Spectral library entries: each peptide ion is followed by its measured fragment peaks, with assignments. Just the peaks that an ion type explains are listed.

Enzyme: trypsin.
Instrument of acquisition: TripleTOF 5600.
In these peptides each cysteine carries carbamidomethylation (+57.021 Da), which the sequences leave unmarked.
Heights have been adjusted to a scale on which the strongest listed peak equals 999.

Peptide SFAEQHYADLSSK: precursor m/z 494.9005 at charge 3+
101.071 : 71 "imm Q"
110.072 : 292 "imm H"
120.080 : 660 "imm F"
129.100 : 107 "y1-H2O"
130.086 : 75 "y1-NH3"
136.077 : 94 "imm Y"
147.111 : 71 "y1"
207.113 : 999 "a2"
234.143 : 123 "y2"
235.107 : 240 "b2"
273.134 : 115 "internal HY-CO"
301.129 : 157 "internal HY"
321.176 : 182 "y3"
350.133 : 105 "internal YAD"
434.261 : 245 "y4"
487.193 : 112 "internal HYAD"
516.243 : 122 "y9-NH3²⁺"
549.288 : 69 "y5"
620.323 : 210 "y6"
783.383 : 292 "y7"
920.438 : 67 "y8"
1159.534 : 64 "y10-H2O"
1248.590 : 667 "y11"
Est. probability: 0.99